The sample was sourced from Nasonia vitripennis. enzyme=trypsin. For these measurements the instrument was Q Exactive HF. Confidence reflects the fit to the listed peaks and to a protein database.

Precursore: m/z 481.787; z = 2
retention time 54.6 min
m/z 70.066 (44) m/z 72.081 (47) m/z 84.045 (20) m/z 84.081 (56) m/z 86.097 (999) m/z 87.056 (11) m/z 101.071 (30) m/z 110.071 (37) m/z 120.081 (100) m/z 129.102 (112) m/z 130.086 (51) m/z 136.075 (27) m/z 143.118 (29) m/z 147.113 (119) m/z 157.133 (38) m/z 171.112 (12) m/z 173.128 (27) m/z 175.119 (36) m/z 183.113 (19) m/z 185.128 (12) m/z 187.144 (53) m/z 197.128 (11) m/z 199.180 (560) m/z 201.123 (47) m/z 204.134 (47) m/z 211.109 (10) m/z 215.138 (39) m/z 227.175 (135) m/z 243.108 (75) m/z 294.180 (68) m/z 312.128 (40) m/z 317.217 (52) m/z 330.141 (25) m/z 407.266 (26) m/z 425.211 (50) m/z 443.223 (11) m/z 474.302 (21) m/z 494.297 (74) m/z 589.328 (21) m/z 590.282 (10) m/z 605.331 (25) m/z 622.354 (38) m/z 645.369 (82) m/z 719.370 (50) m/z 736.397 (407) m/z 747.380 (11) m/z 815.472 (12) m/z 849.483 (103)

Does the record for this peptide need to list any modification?
Nope.

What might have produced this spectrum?
LLNQSLFK - 0.99

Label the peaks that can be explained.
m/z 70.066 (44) [?] m/z 72.081 (47) [?] m/z 84.045 (20) [imm. Q-NH3] m/z 84.081 (56) [imm. K-NH3] m/z 86.097 (999) [imm. L/I] m/z 87.056 (11) [imm. N] m/z 101.071 (30) [imm. Q] m/z 110.071 (37) [?] m/z 120.081 (100) [imm. F] m/z 129.102 (112) [y1-H2O] m/z 130.086 (51) [y1-NH3] m/z 136.075 (27) [?] m/z 143.118 (29) [?] m/z 147.113 (119) [y1] m/z 157.133 (38) [?] m/z 171.112 (12) [?] m/z 173.128 (27) [internal-SL-CO] m/z 175.119 (36) [?] m/z 183.113 (19) [internal-SL-H2O] m/z 185.128 (12) [?] m/z 187.144 (53) [?] m/z 197.128 (11) [?] m/z 199.180 (560) [a2] m/z 201.123 (47) [internal-SL] m/z 204.134 (47) [?] m/z 211.109 (10) [?] m/z 215.138 (39) [?] m/z 227.175 (135) [b2] m/z 243.108 (75) [internal-NQ] m/z 294.180 (68) [y2] m/z 312.128 (40) [internal-NQS-H2O] m/z 317.217 (52) [?] m/z 330.141 (25) [internal-NQS] m/z 407.266 (26) [y3] m/z 425.211 (50) [?] m/z 443.223 (11) [internal-LNQS] m/z 474.302 (21) [?] m/z 494.297 (74) [y4] m/z 589.328 (21) [?] m/z 590.282 (10) [?] m/z 605.331 (25) [y5-NH3] m/z 622.354 (38) [y5] m/z 645.369 (82) [?] m/z 719.370 (50) [y6-NH3] m/z 736.397 (407) [y6] m/z 747.380 (11) [?] m/z 815.472 (12) [?] m/z 849.483 (103) [y7]

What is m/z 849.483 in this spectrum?
m/z 849.483, ion y7, the last 7 residues (LNQSLFK), charge 1+.

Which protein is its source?
Moesin/ezrin/radixin homolog 1 (A0A7M7LKP3), residues 1106 to 1113 (not unique: other genes encoding it, 5).

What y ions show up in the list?
y1, y2, y3, y4, y5, y6 and y7.